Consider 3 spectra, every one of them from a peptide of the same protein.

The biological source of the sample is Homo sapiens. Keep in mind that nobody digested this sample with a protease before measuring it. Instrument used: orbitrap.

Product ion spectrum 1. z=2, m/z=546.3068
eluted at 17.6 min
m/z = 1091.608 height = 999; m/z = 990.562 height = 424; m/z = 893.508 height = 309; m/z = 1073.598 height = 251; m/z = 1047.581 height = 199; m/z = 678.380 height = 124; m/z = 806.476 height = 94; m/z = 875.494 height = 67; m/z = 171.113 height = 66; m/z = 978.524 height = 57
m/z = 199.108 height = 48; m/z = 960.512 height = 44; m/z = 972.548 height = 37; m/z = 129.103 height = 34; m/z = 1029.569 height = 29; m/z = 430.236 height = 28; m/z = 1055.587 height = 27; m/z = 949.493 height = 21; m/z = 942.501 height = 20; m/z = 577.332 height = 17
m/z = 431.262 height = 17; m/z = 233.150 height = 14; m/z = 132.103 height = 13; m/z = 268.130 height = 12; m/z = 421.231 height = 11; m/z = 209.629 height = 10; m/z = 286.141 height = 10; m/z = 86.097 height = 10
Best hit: TPSKTRTSTL
Assignment confidence: secure
Fragment annotation: 86.097 -> immonium L/I, 132.103 -> y1, 171.113 -> a2, 199.108 -> b2, 233.150 -> y2, 268.130 -> b3-H2O, 286.141 -> b3, 421.231 -> y4, 430.236 -> b8++, 577.332 -> y5, 678.380 -> y6, 806.476 -> y7, 875.494 -> y8-H2O, 893.508 -> y8, 942.501 -> b9-H2O, 960.512 -> b9, 972.548 -> y9-H2O, 990.562 -> y9, 1091.608 -> precursor

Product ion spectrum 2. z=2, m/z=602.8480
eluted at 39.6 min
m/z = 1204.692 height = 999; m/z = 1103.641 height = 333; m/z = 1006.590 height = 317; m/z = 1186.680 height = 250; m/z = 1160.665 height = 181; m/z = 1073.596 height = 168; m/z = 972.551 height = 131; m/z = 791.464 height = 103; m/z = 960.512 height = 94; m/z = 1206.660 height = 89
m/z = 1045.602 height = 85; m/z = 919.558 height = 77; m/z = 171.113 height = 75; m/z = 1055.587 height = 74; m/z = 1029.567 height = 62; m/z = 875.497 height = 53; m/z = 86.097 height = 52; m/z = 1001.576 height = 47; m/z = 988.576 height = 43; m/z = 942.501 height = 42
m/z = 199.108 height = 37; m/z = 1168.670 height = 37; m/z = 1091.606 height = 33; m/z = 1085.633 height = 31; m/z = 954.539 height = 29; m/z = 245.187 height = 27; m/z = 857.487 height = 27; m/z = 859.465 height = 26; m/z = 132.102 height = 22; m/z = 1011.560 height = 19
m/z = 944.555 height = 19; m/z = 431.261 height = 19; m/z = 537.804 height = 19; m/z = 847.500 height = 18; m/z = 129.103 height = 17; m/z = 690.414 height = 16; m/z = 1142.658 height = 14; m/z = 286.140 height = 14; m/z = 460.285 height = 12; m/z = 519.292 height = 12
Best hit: TPSKTRTSTLL
Assignment confidence: secure
Fragment annotation: 86.097 -> immonium L/I, 132.102 -> y1, 171.113 -> a2, 199.108 -> b2, 245.187 -> y2, 286.140 -> b3, 460.285 -> y8++, 690.414 -> y6, 791.464 -> y7, 859.465 -> b8, 919.558 -> y8, 942.501 -> b9-H2O, 960.512 -> b9, 988.576 -> y9-H2O, 1006.590 -> y9, 1045.602 -> a10, 1055.587 -> b10-H2O, 1073.596 -> b10, 1085.633 -> y10-H2O, 1103.641 -> y10, 1204.692 -> precursor

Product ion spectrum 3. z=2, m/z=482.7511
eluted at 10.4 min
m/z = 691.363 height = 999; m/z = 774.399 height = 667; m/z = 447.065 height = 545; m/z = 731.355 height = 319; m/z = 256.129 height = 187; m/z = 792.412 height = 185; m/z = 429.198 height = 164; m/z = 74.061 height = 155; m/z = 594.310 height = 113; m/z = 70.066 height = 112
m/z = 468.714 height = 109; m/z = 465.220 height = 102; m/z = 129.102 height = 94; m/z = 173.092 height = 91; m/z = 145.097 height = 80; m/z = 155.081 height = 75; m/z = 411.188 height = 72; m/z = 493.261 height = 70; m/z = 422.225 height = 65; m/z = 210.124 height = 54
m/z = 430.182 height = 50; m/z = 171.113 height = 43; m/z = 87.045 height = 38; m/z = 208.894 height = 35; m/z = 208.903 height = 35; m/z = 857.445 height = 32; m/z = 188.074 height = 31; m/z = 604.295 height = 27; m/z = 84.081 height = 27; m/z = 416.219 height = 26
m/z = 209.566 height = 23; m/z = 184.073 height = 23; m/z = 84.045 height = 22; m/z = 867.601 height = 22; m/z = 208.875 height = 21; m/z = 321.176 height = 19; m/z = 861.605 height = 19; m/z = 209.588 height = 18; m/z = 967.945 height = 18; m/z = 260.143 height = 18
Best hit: ATTPTATSSK
Assignment confidence: secure
Fragment annotation: 70.066 -> immonium P, 74.061 -> immonium T, 84.081 -> immonium K-NH3, 129.102 -> y1-H2O, 145.097 -> a2, 155.081 -> b2-H2O, 173.092 -> b2, 256.129 -> b3-H2O, 321.176 -> y3, 422.225 -> y4, 493.261 -> y5, 594.310 -> y6, 691.363 -> y7, 731.355 -> b8, 774.399 -> y8-H2O, 792.412 -> y8

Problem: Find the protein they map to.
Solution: Mucin-5B (MUC5B, Q9HC84).